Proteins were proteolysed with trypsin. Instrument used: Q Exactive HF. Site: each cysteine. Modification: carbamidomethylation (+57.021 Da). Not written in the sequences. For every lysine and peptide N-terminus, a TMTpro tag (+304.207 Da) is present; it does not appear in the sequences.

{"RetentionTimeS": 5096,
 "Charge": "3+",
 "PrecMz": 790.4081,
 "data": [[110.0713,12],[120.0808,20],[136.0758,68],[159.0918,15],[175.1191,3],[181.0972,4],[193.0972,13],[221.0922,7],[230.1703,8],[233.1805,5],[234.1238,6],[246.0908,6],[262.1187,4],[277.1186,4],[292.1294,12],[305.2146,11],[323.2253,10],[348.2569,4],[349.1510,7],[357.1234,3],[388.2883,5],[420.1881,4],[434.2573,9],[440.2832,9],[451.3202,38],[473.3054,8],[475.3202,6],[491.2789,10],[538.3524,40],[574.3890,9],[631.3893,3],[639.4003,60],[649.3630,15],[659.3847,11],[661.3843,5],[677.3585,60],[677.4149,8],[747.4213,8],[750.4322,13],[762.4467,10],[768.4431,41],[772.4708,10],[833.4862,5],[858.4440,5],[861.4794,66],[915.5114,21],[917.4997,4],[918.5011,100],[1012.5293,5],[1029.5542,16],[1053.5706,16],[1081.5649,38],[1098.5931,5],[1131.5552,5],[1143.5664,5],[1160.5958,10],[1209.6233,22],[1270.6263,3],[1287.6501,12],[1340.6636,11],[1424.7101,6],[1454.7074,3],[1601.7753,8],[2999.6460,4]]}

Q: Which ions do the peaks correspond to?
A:
* 120.0808 = immonium F
* 136.0758 = immonium Y
* 159.0918 = immonium W
* 193.0972 = internal GY-CO
* 221.0922 = internal GY
* 234.1238 = internal NF-CO
* 246.0908 = internal MN
* 262.1187 = internal NF
* 277.1186 = internal FE
* 292.1294 = internal YQ
* 305.2146 = intact tag
* 349.1510 = internal GYQ
* 420.1881 = internal AGYQ
* 434.2573 = b1
* 451.3202 = y1
* 491.2789 = b2
* 538.3524 = y2
* 639.4003 = y3
* 649.3630 = a3
* 677.3585 = b3
* 750.4322 = y4-H2O
* 768.4431 = y4
* 833.4862 = a5
* 861.4794 = b5
* 915.5114 = y5
* 918.5011 = b6
* 1012.5293 = y6-NH3
* 1029.5542 = y6
* 1053.5706 = a7
* 1081.5649 = b7
* 1143.5664 = y7-NH3
* 1160.5958 = y7
* 1209.6233 = b8
* 1340.6636 = b9
* 1454.7074 = b10
* 1601.7753 = b11

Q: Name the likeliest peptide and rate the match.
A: EGWLAGYQMNFETSK
Conf.: 99%

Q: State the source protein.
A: Non-selective voltage-gated ion channel VDAC1 (Vdac1, Q9Z2L0), residues 147 to 161.

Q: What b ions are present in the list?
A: b1, b2, b3, b5, b6, b7, b8, b9, b10 and b11.

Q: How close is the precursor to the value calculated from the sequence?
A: A theoretical m/z of 790.4079 puts the error at +0.3 ppm.